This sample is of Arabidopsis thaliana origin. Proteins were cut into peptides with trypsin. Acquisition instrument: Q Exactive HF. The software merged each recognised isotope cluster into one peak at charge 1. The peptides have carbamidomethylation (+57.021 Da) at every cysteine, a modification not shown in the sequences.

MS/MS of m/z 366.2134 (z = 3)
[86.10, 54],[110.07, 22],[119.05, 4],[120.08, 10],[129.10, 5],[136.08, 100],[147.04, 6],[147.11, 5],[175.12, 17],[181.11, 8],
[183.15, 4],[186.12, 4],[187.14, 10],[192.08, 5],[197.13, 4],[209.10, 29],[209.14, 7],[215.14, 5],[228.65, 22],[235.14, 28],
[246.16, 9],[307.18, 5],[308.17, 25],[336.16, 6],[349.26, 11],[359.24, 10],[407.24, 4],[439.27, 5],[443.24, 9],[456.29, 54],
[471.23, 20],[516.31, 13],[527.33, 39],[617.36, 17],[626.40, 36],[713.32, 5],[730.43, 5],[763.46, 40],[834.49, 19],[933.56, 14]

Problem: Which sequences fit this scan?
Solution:
  YVAHVAPLAR - 0.99

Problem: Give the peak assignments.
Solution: Imm-L/I 86.10; Imm-H 110.07; Imm-Y 136.08; y(1) 175.12; internal-AH-CO 181.11; internal-AH 209.10; y(4)^2 228.65; a(2) 235.14; y(2) 246.16; internal-VAH 308.17; y(3) 359.24; internal-VAHV 407.24; a(4) 443.24; y(4) 456.29; b(4) 471.23; y(5) 527.33; y(6) 626.40; y(7) 763.46; y(8) 834.49; y(9) 933.56

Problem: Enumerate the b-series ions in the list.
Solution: b4.

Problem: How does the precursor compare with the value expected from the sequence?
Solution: m/z calculated: 366.2136. Resulting error: -0.5 ppm.

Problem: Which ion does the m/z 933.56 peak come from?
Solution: The signal at m/z 933.56 is annotated y(9): the last 9 residues (VAHVAPLAR), charge 1+.